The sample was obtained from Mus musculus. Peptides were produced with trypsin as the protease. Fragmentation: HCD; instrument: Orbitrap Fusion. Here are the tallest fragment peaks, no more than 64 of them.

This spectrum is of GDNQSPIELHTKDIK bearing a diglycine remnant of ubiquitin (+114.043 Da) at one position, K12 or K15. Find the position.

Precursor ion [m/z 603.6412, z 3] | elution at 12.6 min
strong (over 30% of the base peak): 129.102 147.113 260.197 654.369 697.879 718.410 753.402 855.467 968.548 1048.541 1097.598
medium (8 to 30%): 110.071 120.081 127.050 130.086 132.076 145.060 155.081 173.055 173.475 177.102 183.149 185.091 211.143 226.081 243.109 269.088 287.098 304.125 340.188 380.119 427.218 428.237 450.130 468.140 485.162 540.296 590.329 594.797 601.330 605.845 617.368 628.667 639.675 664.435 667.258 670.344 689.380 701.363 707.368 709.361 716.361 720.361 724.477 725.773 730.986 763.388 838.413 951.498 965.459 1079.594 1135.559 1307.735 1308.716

Fits K12, not K15: y1 at 147.113 and y2 at 260.197. The site turns out to be K12: GDNQSPIELHTK[GG]DIK.

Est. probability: 99%
Explained peaks: 110.071 -> imm(H); 129.102 -> y1-H2O; 130.086 -> y1-NH3; 145.060 -> a2; 147.113 -> y1; 173.055 -> b2; 183.149 -> internal PI-CO; 185.091 -> internal SP; 211.143 -> internal PI; 243.109 -> internal NQ; 260.197 -> y2; 269.088 -> b3-H2O; 287.098 -> b3; 340.188 -> internal PIE; 427.218 -> internal SPIE; 428.237 -> y6++; 485.162 -> b5-NH3; 540.296 -> y8-H2O++; 590.329 -> internal PIELH; 605.845 -> y9++; 617.368 -> y4; 654.369 -> y10++; 689.380 -> y11-NH3++; 697.879 -> y11++; 718.410 -> y5; 753.402 -> y12-NH3++; 855.467 -> y6; 968.548 -> y7; 1079.594 -> y8-H2O; 1097.598 -> y8; 1307.735 -> y10